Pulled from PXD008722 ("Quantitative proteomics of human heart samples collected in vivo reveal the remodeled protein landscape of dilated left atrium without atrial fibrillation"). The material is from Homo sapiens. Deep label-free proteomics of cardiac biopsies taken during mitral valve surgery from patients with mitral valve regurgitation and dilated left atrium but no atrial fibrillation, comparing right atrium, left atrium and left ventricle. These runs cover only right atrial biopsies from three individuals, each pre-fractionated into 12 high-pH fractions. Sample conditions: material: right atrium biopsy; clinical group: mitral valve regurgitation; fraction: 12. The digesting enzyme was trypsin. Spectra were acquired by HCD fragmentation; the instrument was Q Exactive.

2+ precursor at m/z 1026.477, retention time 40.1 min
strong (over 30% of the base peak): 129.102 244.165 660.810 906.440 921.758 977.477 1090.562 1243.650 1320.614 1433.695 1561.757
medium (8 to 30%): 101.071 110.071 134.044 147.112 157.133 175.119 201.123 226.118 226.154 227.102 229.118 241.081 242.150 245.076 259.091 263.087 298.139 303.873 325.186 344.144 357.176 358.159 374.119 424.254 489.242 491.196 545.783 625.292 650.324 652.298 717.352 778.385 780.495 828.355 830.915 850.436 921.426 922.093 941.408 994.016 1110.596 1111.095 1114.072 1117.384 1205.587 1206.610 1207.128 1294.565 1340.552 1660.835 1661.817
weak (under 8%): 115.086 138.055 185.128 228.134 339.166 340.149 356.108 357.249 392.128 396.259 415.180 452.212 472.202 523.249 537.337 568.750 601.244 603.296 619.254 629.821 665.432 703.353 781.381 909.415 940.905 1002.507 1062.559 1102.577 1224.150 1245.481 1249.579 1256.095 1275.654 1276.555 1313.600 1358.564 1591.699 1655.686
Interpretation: ALQEAHQQALDDLQVEED
Match confidence: secure, 99%
Molecular formula: C85H134N24O35 | Theoretical neutral mass: 2050.9443 Da | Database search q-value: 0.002 | Precursor neutral mass: 2050.939 Da | Peptide ends: one end was not made by the enzyme | Order not shown by the fragments: A1-L2, Q3-H6
Annotation: {"y1": 134.044, "y2": 263.087, "y3": 392.128, "y4": 491.196, "y5": 619.254, "b2": 185.128, "b6": 650.324, "b7": 778.385, "b8": 906.440, "b9": 977.477, "b9++": 489.242, "b10": 1090.562, "b10++": 545.783, "b11": 1205.587, "b11++": 603.296, "b12": 1320.614, "b12++": 660.810, "b13": 1433.695, "b13++": 717.352, "b14": 1561.757, "b14++": 781.381, "b15": 1660.835, "b15++": 830.915, "y2-H2O": 245.076, "y3-H2O": 374.119, "y5-H2O": 601.244, "b12-NH3++": 652.298, "a2": 157.133, "a10": 1062.559, "int(VEE-H2O)": 340.149, "int(LDD)": 344.144, "int(DLQ)": 357.176, "int(VEE)": 358.159, "int(ALDD)": 415.180, "int(DDLQ)": 472.202, "imm. Q": 101.071, "imm. H": 110.071}